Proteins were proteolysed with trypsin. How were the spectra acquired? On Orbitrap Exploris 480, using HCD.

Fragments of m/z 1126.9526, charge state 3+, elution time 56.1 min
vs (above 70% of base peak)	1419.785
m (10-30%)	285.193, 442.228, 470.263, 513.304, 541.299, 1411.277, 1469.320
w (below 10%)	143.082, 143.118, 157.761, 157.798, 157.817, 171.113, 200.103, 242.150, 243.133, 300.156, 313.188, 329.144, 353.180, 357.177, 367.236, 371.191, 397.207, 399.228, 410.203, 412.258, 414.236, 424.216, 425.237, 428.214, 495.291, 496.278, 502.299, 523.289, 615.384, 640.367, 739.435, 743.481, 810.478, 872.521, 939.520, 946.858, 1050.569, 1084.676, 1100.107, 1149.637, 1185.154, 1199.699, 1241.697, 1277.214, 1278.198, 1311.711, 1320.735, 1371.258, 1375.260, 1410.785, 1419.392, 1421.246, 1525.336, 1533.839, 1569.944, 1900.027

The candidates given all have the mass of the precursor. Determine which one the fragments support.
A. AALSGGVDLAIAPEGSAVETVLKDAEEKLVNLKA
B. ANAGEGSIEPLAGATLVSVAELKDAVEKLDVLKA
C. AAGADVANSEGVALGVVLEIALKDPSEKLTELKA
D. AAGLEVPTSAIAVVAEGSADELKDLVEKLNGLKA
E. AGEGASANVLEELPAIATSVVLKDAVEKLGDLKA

Answer: D

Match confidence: 0.99
Explained peaks:
ion	m/z
y28++	1419.785
b6+	541.299
b5+	442.228
a6+	513.304
y29++	1469.320
a4+	285.193
internal PTSAI	470.263
y28-NH3++	1411.277
b3+	200.103
b4+	313.188
y30++	1533.839
a5+	414.236
y23++	1185.154
internal GLE	300.156
internal AGLE	371.191
y28-H2O++	1410.785
b5-H2O+	424.216
b6-H2O+	523.289
y24++	1241.697
internal PTSA	357.177
y21++	1100.107
internal GL	171.113
internal GL-CO	143.118
y25++	1277.214
y27++	1371.258
y22++	1149.637
y10+	1084.676
y20++	1050.569
y26++	1320.735
y5+	502.299
internal GLEV	399.228
y7+	743.481
y26-H2O++	1311.711
y6+	615.384
internal AGL	242.150
y8+	872.521
y30-NH3++	1525.336
y18+	1900.027
y14+	1569.944
y11+	1199.699
b2+	143.082
internal LE	243.133